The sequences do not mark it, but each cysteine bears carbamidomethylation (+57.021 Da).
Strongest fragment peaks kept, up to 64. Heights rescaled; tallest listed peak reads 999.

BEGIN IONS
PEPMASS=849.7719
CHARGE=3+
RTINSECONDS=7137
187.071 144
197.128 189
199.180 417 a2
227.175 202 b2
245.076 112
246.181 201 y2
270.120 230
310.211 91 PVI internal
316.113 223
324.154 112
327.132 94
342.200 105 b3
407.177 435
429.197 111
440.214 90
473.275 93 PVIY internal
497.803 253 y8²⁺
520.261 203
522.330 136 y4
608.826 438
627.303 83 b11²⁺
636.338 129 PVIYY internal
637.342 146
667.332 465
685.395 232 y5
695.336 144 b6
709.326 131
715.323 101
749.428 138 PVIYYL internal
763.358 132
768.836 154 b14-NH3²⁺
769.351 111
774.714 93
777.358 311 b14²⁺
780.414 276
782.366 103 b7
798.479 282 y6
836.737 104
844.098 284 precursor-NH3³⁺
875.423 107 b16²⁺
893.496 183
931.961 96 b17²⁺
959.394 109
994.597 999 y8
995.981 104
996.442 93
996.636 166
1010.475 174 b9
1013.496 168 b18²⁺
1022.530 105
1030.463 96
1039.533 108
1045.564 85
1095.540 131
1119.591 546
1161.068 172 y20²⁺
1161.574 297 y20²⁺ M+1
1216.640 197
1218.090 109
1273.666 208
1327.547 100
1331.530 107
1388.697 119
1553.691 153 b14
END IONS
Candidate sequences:
  ILDESHSIDKDNGEPVIYYLVK (secure)
Mods: none | Monoisotopic mass: 2546.2904 Da | Protein match: Chromodomain-helicase-DNA-binding protein 8 (CHD8, Q9HCK8) | Species: Homo sapiens | Observed mass: 2546.294 Da | Stretches of unproven order: E4-H6, I8-D9, K10-D11, N12-E14, P15-V16, Y19-L20, V21-K22
Another precursor seems to contribute: IGEEQSAEDAEDGPPELLFIHGGH (3+), giving y3 270.12, y4 407.18, b4 429.20, y5 520.26, y6 667.33, b7 715.32, y7 780.41, y8 893.50, b9 959.39, y10 1119.59, y11 1216.64, y12 1273.67, b13 1331.53, y13 1388.70

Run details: Taxonomy: Homo sapiens. Recorded for this sample: strain: LoVo. The digesting enzyme was trypsin. Fragmentation was done with HCD.